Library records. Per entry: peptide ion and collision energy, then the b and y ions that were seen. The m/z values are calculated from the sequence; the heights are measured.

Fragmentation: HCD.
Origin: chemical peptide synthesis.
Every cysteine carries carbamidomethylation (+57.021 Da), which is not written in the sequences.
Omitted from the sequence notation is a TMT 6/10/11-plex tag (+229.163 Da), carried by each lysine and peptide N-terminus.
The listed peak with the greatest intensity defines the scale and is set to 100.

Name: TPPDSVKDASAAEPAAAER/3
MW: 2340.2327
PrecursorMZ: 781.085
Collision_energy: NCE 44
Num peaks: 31
175.1190 74 y1
304.1616 8 y2
331.2179 66 b1
372.1878 2 y7 2+
375.1987 8 y3
428.2707 2 b2
446.2358 10 y4
517.2729 5 y5
592.3580 3 b7 2+
614.3256 100 y6
640.3503 17 b4
649.8715 7 b8 2+
685.3900 3 b9 2+
727.3824 7 b5
728.9060 6 b10 2+
743.3682 6 y7
758.4019 4 y13 2+
764.4246 6 b11 2+
799.9431 4 b12 2+
814.4053 12 y8
826.4508 4 b6
851.4521 8 y15 2+
864.4644 4 b13 2+
885.4424 12 y9
908.9656 1 y16 2+
957.4919 4 y17 2+
972.4745 15 y10
1006.0183 4 y18 2+
1043.5116 58 y11
1158.5386 18 y12
1515.7965 3 y13

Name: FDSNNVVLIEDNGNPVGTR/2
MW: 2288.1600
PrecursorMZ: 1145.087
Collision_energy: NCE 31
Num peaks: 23
175.1190 16 y1
333.1881 8 y3
377.2386 23 b1
492.2656 78 b2
529.3093 25 y5
579.2976 7 b3
693.3405 15 b4
700.3737 5 y7
807.3834 30 b5
814.4166 100 y8
906.4518 56 b6
929.4435 23 y9
1005.5203 57 b7
1058.4861 33 y10
1118.6044 34 b8
1171.5702 27 y11
1231.6884 26 b9
1284.6543 45 y12
1360.7310 7 b10
1383.7227 37 y13
1475.7579 33 b11
1760.8652 6 b14
1797.9089 23 y17

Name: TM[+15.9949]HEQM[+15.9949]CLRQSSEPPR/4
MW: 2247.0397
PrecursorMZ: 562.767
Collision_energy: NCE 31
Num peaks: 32
175.1190 16 y1
185.1159 8 y3 2+
272.1717 3 y2
308.1597 68 b3 2+
331.2179 6 b1
369.2245 100 y3
372.6810 84 b4 2+
436.7103 34 b5 2+
478.2533 24 b2
478.7491 17 y8 2+
483.5597 5 b9 3+
498.2671 12 y4
502.2380 5 y12 3+
510.2280 7 b6 2+
535.2911 12 y9 2+
545.2522 13 y13 3+
555.2566 11 b11 3+
584.2673 7 b12 3+
585.2991 15 y5
590.2433 4 b7 2+
590.9385 14 y14 3+
615.3122 81 b3
627.2814 39 b13 3+
646.7854 3 b8 2+
659.6324 4 b14 3+
672.3311 15 y6
688.8241 54 y11 2+
744.3548 17 b4
752.8534 94 y12 2+
800.3897 15 y7
817.3747 54 y13 2+
940.4185 7 b13 2+

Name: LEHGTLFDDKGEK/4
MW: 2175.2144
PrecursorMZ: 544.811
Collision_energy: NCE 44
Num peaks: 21
305.1815 65 b3 2+
333.6923 38 b4 2+
343.2543 27 b1
376.2757 29 y1
384.2161 19 b5 2+
440.7581 2 b6 2+
460.3025 33 y4 2+
472.2969 100 b2
505.3183 5 y2
517.8160 19 y5 2+
562.3398 16 y3
575.3294 22 y6 2+
609.3558 12 b3
648.8636 25 y7 2+
666.3773 13 b4
705.4056 7 y8 2+
755.9295 2 y9 2+
767.4249 4 b5
784.4402 3 y10 2+
880.5090 2 b6
1142.6044 4 b8

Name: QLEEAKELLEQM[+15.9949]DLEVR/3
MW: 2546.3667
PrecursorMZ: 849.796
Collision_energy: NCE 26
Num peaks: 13
175.1190 40 y1
274.1874 100 y2
358.2288 20 b1
516.3140 100 y4
643.8715 40 b7 2+
700.4135 60 b8 2+
756.9555 60 b9 2+
821.4768 60 b10 2+
885.5061 20 b11 2+
909.9953 40 y13 2+
1016.5373 100 b13 2+
1137.6006 80 b15 2+
1187.1348 20 b16 2+

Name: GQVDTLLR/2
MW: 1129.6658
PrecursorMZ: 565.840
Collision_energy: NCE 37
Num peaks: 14
175.1190 86 y1
287.1917 13 b1
288.2030 6 y2
401.2871 5 y3
415.2502 22 b2
502.3347 97 y4
514.3187 15 b3
617.3617 5 y5
629.3456 100 b4
716.4301 7 y6
730.3933 65 b5
843.4774 40 b6
844.4887 23 y7
956.5614 17 b7

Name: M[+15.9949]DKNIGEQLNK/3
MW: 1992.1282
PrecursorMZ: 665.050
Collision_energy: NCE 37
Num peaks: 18
376.2757 55 y1
377.2056 5 b1
425.2489 5 b3 2+
482.2703 18 b4 2+
490.3187 100 y2
492.2325 14 b2
538.8124 9 b5 2+
567.3231 9 b6 2+
603.4027 55 y3
631.8444 14 b7 2+
695.8737 18 b8 2+
731.4613 50 y4
751.4587 77 y9 2+
808.9722 41 y10 2+
860.5039 23 y5
917.5254 86 y6
1030.6094 18 y7
1144.6523 14 y8

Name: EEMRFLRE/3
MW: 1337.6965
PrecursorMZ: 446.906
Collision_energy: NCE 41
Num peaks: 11
148.0604 8 y1
304.1616 12 y2
359.2128 75 b1
388.2021 64 b4 2+
417.2456 24 y3
426.2314 34 y6 2+
461.7363 8 b5 2+
488.2554 100 b2
490.7527 16 y7 2+
564.3140 46 y4
619.2959 19 b3

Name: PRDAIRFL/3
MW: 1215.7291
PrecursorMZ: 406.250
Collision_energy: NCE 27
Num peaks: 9
132.1019 7 y1
279.1703 5 y2
299.6791 100 b3 2+
335.1977 5 b4 2+
391.7397 6 b5 2+
435.2714 12 y3
548.3555 10 y4
619.3926 27 y5
734.4196 2 y6